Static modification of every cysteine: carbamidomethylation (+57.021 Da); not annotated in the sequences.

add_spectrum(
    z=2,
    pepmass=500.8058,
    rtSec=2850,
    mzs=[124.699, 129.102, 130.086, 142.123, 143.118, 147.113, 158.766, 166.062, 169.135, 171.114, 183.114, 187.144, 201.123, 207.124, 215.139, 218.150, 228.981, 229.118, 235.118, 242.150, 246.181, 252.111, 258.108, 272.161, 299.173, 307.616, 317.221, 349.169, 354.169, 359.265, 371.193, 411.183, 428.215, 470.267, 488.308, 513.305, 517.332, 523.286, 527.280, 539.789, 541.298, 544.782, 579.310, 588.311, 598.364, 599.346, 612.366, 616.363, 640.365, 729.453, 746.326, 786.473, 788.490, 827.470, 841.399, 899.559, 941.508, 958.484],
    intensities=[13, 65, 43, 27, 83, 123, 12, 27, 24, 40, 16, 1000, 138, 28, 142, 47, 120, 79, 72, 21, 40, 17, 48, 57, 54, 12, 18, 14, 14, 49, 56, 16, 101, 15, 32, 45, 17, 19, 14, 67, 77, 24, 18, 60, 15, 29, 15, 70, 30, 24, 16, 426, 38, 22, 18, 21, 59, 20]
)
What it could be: {"TLGIQELVK": 0.99}
PTMs: none
Elemental formula: C45H81N11O14
Precursor mass error: +0.6 ppm
Share of listed intensity explained: 68%
Cleavages seen: 8 of 8
Neutral mass: 999.597 Da
Order not shown by the fragments: none
Peak annotations:
  129.10 y1-H2O
  130.09 y1-NH3
  143.12 internal LG-CO
  147.11 y1
  171.11 internal LG
  187.14 a2
  215.14 b2
  242.15 internal IQ
  246.18 y2
  258.11 internal QE
  272.16 b3
  299.17 internal GIQ
  359.27 y3
  371.19 internal IQE
  428.22 internal GIQE
  488.31 y4
  513.31 b5
  598.36 y5-H2O
  599.35 y5-NH3
  616.36 y5
  729.45 y6
  786.47 y7
  899.56 y8
Looks chimeric with: VEVPHNFYSIVAK (3+), giving y2 218.15, b2 229.12, y3 317.22, y5 517.33, y7 827.47, y8 941.51

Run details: The sample: organism: Metallosphaera javensis; material: whole cells; treatment: none (host monoculture). Protein digestion was performed with trypsin. Tandem mass spectra were obtained on Orbitrap Exploris 480 by means of HCD fragmentation.